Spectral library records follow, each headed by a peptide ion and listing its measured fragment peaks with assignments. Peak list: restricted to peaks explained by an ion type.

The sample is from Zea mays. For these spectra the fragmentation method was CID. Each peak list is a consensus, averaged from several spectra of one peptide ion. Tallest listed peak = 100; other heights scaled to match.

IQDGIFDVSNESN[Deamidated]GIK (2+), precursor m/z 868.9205
242.145	23	b2
317.211	11	y3
357.171	24	b3
397.164	15	b4-NH3
414.191	50	b4
432.238	21	y4
499.279	55	a5
519.269	23	y5
527.274	73	b5
646.347	17	a6
648.310	21	y6
674.340	32	b6
748.341	12	y14(2+)
762.354	30	y7
789.367	30	b7
803.862	11	y15-NH3(2+)
812.367	32	y15(2+)
849.383	100	y8
859.904	31	p-H2O(2+)
860.402	44	p-NH3(2+)
888.434	35	b8
948.450	41	y9
975.462	8	b9
1063.477	64	y10
1210.543	84	y11
1323.625	8	y12
1380.647	14	y13
1495.675	21	y14
Estimated confidence: 99%

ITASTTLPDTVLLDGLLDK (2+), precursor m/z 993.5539
268.161	10	b3-H2O
373.202	11	b4
375.217	11	y3
456.238	25	b5-H2O
474.246	15	b5
545.323	16	y5
557.285	71	b6-H2O
575.294	55	b6
649.854	9	y12(2+)
660.347	22	y6
660.384	22	a7
670.367	98	b7-H2O
688.376	88	b7
773.429	16	y7
850.960	7	y16(2+)
886.512	25	y8
936.998	7	y18(2+)
984.533	15	p-H2O(2+)
1298.703	100	y12
1411.790	10	y13
1412.791	12	y13 iso1
Estimated confidence: 99%

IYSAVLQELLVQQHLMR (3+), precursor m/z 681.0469
249.155	31	a2
258.140	11	internal SAV
277.149	22	b2
346.170	12	b3-H2O
364.179	13	b3
371.222	12	internal SAVL
417.207	14	b4-H2O
419.235	15	y3
421.201	10	internal YSAV
435.217	13	b4
534.283	16	b5
556.294	26	y4
633.843	17	y10(2+)
684.350	28	y5
688.869	11	y11-H2O(2+)
689.360	21	y11-NH3(2+)
697.872	30	y11(2+)
754.413	59	y12(2+)
795.385	9	y6-NH3
803.950	27	y13(2+)
812.409	68	y6
839.465	25	y14(2+)
874.468	10	y15-NH3(2+)
882.980	100	y15(2+)
911.475	60	y7
956.001	9	y16-NH3(2+)
964.511	38	y16(2+)
1024.559	32	y8
1137.641	19	y9
1266.685	15	y10
1394.746	9	y11
Estimated confidence: 99%

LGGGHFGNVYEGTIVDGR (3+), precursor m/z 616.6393
347.158	11	y3
446.230	18	y4
496.233	7	y9-H2O(2+)
559.311	26	y5
610.627	6	p-H2O(3+)
610.957	10	p-NH3(3+)
636.286	16	b13-H2O(2+)
660.361	24	y6
699.368	9	y7-H2O
717.379	100	y7
740.333	39	b8
811.406	17	a9
821.385	7	b9-H2O
828.411	21	y8-H2O
839.401	62	b9
846.421	60	y8
858.906	15	y17-H2O(2+)
867.903	11	y17(2+)
974.473	4	a10
1002.467	22	b10
1009.481	15	y9
Estimated confidence: 99%